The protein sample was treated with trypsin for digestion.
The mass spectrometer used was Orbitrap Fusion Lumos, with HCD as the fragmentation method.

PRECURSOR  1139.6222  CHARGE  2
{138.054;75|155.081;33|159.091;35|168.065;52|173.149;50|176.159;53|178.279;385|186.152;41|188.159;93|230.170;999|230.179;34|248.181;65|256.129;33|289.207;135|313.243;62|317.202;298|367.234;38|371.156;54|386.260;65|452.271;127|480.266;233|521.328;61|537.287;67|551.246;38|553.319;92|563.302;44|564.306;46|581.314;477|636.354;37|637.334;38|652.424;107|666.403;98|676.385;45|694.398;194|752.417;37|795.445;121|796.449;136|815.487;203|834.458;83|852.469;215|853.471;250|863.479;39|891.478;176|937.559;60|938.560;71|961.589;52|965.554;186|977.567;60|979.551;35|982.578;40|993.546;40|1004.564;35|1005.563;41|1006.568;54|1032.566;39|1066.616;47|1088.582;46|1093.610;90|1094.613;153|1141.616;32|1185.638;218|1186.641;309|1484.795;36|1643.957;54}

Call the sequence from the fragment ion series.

From precursor m/z 1139.6222 and charge 2+, the neutral mass comes to 2277.230 Da.

y series, reading in from the C-terminus, initial value water plus a proton (19.018):
y(n) 652.424: +633.406 = residues not identified by this step
y(n) 815.487: +163.063 = Y
y(n) 1088.582: +273.095 = tentatively C(+57.02) + L/I, or S + W, order unknown
y(n) 1185.638: +97.056 = P
From the final y ion to the whole peptide (MH+): 1092.60 = residues not identified by this step

b series, read from the N-terminus, starting from a proton (1.007):
b1 317.202: +316.195 = S with the terminal +229.16
b2 480.266: +163.064 = Y
b3 581.314: +101.048 = T
b4 694.398: +113.084 = L/I
b5 795.445: +101.047 = T
b6 852.469: +57.024 = G
b7 965.554: +113.085 = L/I
b8 1093.610: +128.056 = Q

What the steps support is [TMT6plex]-SYTLTGLQP{273.095}Y{633.406}; they leave the rest open. Each L may be isoleucine.

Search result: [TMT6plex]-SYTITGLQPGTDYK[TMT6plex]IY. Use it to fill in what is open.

GTD accounts for the 273.095 gap (calc. 273.096).
K[TMT6plex]IY accounts for the 633.406 gap (calc. 633.405).
Whole peptide: calculated 2277.230 Da, measured 2277.230.

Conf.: 99%
Fragment assignments:
155.081,int PG
230.170,whole tag
256.129,int PGT
289.207,a1
317.202,b1
371.156,int PGTD
452.271,a2
480.266,b2
521.328,int YK[TMT6plex]
553.319,a3
563.302,b3-H2O
581.314,b3
636.354,int DYK[TMT6plex]
652.424,y3
666.403,a4
676.385,b4-H2O
694.398,b4
795.445,b5
815.487,y4
834.458,b6-H2O
852.469,b6
891.478,y14-NH3 2+
937.559,a7
938.560,a7 iso1
965.554,b7
1088.582,y7
1093.610,b8
1185.638,y8
1186.641,y8 iso1